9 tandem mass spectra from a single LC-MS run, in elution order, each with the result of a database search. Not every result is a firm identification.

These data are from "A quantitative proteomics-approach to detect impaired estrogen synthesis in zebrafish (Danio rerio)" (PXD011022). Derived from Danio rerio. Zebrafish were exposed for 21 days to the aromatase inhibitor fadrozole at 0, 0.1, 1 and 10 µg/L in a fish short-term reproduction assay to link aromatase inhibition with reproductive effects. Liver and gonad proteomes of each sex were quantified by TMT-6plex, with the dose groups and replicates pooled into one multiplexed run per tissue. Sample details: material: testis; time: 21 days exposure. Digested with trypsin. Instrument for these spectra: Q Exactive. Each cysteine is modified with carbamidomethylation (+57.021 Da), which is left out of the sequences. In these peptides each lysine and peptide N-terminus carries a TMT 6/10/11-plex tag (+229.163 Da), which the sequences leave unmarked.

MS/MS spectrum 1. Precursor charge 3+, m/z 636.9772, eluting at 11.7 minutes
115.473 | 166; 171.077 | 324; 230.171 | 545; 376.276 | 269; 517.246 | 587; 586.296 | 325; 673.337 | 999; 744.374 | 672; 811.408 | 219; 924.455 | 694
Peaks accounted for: 586.296 y6, 811.408 y9, 924.455 y10, 517.246 b3, 673.337 b5, 744.374 b6, 171.077 int P(+15.99)G, 230.171 intact tag
Match: DGDVGAP(+15.99)GAP(+15.99)GPAGPAGER
Est. probability: 40%
Lower-ranked matches: -
Measured neutral mass: 1907.910 Da

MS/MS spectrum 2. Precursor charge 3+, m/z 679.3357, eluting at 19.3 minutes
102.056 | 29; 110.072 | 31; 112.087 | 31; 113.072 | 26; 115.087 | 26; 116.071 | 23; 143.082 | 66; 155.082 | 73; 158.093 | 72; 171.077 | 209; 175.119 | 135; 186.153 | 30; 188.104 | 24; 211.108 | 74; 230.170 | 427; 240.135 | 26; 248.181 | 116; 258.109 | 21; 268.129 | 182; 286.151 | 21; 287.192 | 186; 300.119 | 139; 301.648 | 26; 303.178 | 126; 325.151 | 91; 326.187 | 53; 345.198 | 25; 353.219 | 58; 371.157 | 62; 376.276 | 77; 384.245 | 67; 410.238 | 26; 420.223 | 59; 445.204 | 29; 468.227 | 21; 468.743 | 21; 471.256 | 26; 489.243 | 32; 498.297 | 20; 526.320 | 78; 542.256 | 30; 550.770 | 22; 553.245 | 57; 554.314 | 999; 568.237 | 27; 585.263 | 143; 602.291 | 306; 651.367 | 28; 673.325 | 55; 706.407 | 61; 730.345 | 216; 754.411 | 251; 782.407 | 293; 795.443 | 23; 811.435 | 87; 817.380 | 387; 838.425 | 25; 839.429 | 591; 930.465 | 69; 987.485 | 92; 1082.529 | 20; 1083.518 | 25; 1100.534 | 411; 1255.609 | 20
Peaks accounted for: 175.119 y1, 303.178 y3, 489.243 y5, 602.291 y6, 301.648 y6^2+, 673.325 y7, 730.345 y8, 817.380 y9, 930.465 y10, 987.485 y11, 1100.534 y12, 550.770 y12^2+, 287.192 b1, 384.245 b2, 554.314 b4, 651.367 b5, 782.407 b6, 839.429 b7, 158.093 y1-NH3, 286.151 y3-NH3, 585.263 y6-NH3, 1082.529 y12-H2O, 542.256 y12-NH3^2+, 526.320 a4, 754.411 a6, 811.435 a7, 143.082 int P(+15.99)G-CO, 155.082 int GP, 171.077 int P(+15.99)G, 211.108 int PP(+15.99), 258.109 int GEA, 268.129 int PP(+15.99)G, 300.119 int P(+15.99)GE, 325.151 int GPP(+15.99)G, 371.157 int AP(+15.99)GE, 553.245 int PP(+15.99)GPMG, 102.056 immonium E, 112.087 immonium R-NH3, 230.170 intact tag
Match: GPP(+15.99)GPMGPP(+15.99)GLSGAP(+15.99)GEAGR
Est. probability: 75%
Lower-ranked matches: -
Measured neutral mass: 2034.985 Da

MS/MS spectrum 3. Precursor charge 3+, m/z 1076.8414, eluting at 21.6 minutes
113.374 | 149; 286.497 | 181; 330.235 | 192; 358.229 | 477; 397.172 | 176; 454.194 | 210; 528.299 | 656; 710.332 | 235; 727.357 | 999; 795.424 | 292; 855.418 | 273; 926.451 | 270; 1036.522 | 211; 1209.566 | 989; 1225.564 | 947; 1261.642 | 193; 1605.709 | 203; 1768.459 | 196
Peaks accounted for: 727.357 y7, 855.418 y9, 926.451 y10, 1209.566 y13, 358.229 b2, 528.299 b4, 795.424 b7, 1036.522 b10, 1261.642 b12, 710.332 y7-NH3, 330.235 a2, 397.172 int P(+15.99)PGE
Match: GAP(+15.99)GPP(+15.99)GPSGPQGFTGP(+15.99)PGEPGEAGAPGPM(+15.99)GPR
Est. probability: 35%
Lower-ranked matches: -
Measured neutral mass: 3227.502 Da

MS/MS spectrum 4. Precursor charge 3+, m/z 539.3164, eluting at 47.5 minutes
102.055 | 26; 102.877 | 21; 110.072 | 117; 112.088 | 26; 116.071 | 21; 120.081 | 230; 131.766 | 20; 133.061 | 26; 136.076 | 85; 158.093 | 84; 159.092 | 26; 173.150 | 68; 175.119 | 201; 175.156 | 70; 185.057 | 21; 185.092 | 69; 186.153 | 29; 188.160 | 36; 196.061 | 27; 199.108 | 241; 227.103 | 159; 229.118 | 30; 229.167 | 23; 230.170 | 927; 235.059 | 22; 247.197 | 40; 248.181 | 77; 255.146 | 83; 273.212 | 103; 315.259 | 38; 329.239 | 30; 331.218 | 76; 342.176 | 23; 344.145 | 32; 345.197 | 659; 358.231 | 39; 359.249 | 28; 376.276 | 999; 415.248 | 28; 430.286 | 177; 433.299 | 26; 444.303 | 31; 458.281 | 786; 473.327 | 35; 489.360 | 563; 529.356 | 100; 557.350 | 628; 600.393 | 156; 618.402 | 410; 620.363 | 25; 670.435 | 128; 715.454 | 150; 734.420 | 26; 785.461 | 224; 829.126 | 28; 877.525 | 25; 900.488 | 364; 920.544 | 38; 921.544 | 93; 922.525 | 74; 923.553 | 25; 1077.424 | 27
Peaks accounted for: 376.276 y1, 489.360 y2, 618.402 y3, 715.454 y4, 358.231 y4^2+, 345.197 b1, 458.281 b2, 557.350 b3, 670.435 b4, 785.461 b5, 900.488 b6, 359.249 y1-NH3, 600.393 y3-H2O, 430.286 a2, 529.356 a3, 199.108 int PE-CO, 227.103 int PE, 229.118 int LD, 344.145 int LDD, 102.055 immonium E, 230.170 intact tag
Match: DIVLDDPEIK at M+1
Est. probability: 99%
Lower-ranked matches: -
Cleavages seen: 9 of 9
Measured neutral mass: 1614.927 Da (M+1 peak)

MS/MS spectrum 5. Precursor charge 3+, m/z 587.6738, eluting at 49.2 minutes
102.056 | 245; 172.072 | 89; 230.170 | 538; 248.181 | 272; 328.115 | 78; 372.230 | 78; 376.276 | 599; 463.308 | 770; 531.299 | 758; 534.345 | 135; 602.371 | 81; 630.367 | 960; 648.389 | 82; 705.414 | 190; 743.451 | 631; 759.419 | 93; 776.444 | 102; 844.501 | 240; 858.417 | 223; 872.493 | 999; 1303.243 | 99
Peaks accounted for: 376.276 y1, 463.308 y2, 534.345 y3, 648.389 y4, 705.414 y5, 776.444 y6, 531.299 b3, 630.367 b4, 743.451 b5, 872.493 b6, 759.419 y6-NH3, 602.371 a4, 844.501 a6, 172.072 int GN, 102.056 immonium E, 230.170 intact tag
Match: TAEVLELAGNASK
Est. probability: 99%
Lower-ranked matches: -
Cleavages seen: 10 of 12
Measured neutral mass: 1760.000 Da
Termini: one end was not made by the enzyme

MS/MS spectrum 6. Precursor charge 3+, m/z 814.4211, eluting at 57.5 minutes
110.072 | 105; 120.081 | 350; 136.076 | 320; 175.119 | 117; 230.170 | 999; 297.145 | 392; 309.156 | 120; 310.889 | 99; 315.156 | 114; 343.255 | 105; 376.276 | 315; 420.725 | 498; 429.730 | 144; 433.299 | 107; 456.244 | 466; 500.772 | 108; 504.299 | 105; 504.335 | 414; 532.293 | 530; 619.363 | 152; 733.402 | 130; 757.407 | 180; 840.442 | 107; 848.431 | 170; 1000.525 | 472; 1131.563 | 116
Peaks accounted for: 376.276 y1, 433.299 y2, 504.335 y3, 619.363 y4, 733.402 y5, 848.431 y6, 532.293 b3, 757.407 b5, 1000.525 b8, 1131.563 b9, 840.442 b6-H2O, 504.299 a3, 120.081 immonium F, 230.170 intact tag
Match: TNSPQTAAMLFTVDNDAGK at M+2
Est. probability: 99%
Lower-ranked matches: -
Cleavages seen: 10 of 18
Measured neutral mass: 2440.241 Da (M+2 peak)

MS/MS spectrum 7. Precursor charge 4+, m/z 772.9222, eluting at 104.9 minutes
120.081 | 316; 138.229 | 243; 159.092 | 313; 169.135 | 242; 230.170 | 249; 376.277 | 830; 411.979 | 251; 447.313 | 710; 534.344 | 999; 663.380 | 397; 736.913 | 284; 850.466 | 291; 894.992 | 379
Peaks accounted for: 376.277 y1, 447.313 y2, 534.344 y3, 663.380 b7^2+, 736.913 b8^2+, 850.466 b10^2+, 120.081 immonium F, 159.092 immonium W, 230.170 intact tag
Match: FLFTDKDFINSPVAQADWSAK at M+1
Est. probability: 90%
Lower-ranked matches: -
Cleavages seen: 6 of 20
Measured neutral mass: 3087.660 Da (M+1 peak)

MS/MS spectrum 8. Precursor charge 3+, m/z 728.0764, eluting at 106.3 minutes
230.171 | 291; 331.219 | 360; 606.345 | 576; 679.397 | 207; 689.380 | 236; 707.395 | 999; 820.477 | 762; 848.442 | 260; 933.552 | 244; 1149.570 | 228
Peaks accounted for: 1149.570 y10, 331.219 b1, 606.345 b3, 707.395 b4, 820.477 b5, 933.552 b6, 689.380 b4-H2O, 679.397 a4, 230.171 intact tag
Match: TFQTLLVSTEDNITTIR at M+1
Est. probability: 90%
Lower-ranked matches: -
Cleavages seen: 6 of 16
Measured neutral mass: 2181.207 Da (M+1 peak)

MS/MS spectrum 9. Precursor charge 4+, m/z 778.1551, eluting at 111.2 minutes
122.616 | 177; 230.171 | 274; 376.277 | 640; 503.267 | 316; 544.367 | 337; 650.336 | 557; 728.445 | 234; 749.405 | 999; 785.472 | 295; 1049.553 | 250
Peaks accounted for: 376.277 y1, 544.367 y3, 728.445 y5, 785.472 y6, 503.267 b3, 650.336 b4, 749.405 b5, 230.171 intact tag
Match: SADFVVEAVGDDVGTLGFSVEGPSPAK at M+1
Est. probability: 90%
Lower-ranked matches: -
Cleavages seen: 7 of 26
Measured neutral mass: 3108.591 Da (M+1 peak)